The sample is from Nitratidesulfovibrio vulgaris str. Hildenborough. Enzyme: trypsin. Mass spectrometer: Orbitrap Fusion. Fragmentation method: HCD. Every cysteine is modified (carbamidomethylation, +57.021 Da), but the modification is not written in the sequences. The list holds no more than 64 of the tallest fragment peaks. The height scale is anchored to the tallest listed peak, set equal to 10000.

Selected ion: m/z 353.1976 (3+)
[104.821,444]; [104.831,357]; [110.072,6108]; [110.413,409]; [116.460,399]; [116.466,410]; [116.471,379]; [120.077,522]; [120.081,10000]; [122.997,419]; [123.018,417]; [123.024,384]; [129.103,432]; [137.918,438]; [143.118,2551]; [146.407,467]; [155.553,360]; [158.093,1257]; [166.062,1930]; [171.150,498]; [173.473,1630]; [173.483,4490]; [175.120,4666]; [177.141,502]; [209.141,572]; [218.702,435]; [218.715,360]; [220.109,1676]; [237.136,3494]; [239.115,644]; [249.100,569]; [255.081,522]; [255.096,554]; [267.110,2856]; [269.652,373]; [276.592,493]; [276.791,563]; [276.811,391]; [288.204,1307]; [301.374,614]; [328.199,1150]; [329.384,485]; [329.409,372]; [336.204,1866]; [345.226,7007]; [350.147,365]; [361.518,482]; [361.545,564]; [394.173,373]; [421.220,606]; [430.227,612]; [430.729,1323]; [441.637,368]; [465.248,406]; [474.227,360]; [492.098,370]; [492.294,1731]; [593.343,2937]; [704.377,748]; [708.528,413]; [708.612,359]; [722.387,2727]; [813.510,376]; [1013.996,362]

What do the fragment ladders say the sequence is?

At charge 3+, a precursor m/z of 353.1976 gives a neutral mass of 1056.571 Da.

Series: y; read from: C-terminus; start: water plus a proton (19.018):
y1 175.120: +156.102 = R
y2 288.204: +113.084 = L/I
y3 345.226: +57.022 = G
y4 492.294: +147.068 = F
y5 593.343: +101.049 = T
y6 722.387: +129.044 = E
From the final y ion to the whole peptide (MH+): 335.19 = a gap (residues unknown)

b series read N-terminus first; origin at a proton (1.007):
b(n) 336.204: +335.197 = a gap (residues unknown)
b(n) 465.248: +129.044 = E

Reading, N- to C-terminus: [gap 335.197]ETFGLR (unresolved stretches are given as masses). Mass does not tell L from I, so L stands for either.

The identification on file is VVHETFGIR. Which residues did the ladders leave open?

Gap 335.197 -> VVH (335.196)
The whole peptide comes to 1056.572 Da, against 1056.571 measured.

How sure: very strong
Assigned peaks:
y1	175.120
y2	288.204
y3	345.226
y4	492.294
y5	593.343
y6	722.387
y7++	430.227
b3	336.204
b4	465.248
y1-NH3	158.093
y3-NH3	328.199
y6-H2O	704.377
y7-H2O++	421.220
a2	171.150
int. VH-CO	209.141
int. VH	237.136
int. HE-CO	239.115
int. HE-H2O	249.100
int. HE	267.110
immonium H	110.072
immonium F	120.081